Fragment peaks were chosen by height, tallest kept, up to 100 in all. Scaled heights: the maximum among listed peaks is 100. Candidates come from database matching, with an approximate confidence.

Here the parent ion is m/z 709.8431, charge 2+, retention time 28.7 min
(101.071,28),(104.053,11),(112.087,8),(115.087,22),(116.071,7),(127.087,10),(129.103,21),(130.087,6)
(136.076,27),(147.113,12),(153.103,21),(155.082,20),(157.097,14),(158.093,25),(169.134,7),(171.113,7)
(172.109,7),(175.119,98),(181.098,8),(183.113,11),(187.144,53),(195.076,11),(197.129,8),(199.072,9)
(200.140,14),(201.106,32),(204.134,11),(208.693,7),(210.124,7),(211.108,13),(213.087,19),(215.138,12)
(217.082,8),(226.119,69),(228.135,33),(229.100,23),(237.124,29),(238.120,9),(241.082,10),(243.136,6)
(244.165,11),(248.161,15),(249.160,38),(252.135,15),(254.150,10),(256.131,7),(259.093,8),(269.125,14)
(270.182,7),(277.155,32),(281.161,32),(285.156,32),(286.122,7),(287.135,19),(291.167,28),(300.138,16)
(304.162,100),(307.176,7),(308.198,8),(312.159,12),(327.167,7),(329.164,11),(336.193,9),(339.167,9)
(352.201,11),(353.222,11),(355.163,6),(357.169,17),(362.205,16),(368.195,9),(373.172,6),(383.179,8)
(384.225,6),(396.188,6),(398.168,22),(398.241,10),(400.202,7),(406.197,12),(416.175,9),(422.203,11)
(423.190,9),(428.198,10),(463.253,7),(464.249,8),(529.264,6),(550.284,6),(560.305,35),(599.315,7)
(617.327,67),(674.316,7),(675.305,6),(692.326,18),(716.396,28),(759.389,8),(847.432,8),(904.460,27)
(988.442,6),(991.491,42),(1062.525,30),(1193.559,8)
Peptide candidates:
* AGPMASGMVGPTASGK, probability 0.99
Modified residues: none
Error: +1.6 ppm
Explained intensity: 31%
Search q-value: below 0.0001
Species: Felis catus
Measured neutral mass: 1417.672 Da
Order not fixed by the main ion series: A1-P3
Assignments: b3 at 226.119, y7 at 617.327, y11 at 991.491, y6 at 560.305, y12 at 1062.525, a2 at 101.071, y3 at 291.167, y8 at 716.396, y10 at 904.460, y1-H2O at 129.103, y4 at 362.205, internal PMA at 300.138, y1 at 147.113, y2 at 204.134, imm M at 104.053, internal VGP at 254.150, b5 at 428.198, internal GPT-H2O at 238.120, y9 at 847.432, y13 at 1193.559, y5 at 463.253, y7-H2O at 599.315, a5 at 400.202, internal GPT at 256.131, internal GPM at 286.122, internal GPTA at 327.167, y1-NH3 at 130.087

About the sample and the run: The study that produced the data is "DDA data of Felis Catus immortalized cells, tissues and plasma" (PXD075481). Taxonomy: Felis catus. The sample: material: brain tissue; health: healthy. The proteins underwent trypsin digestion. MS/MS on Q Exactive HF, fragmentation by HCD.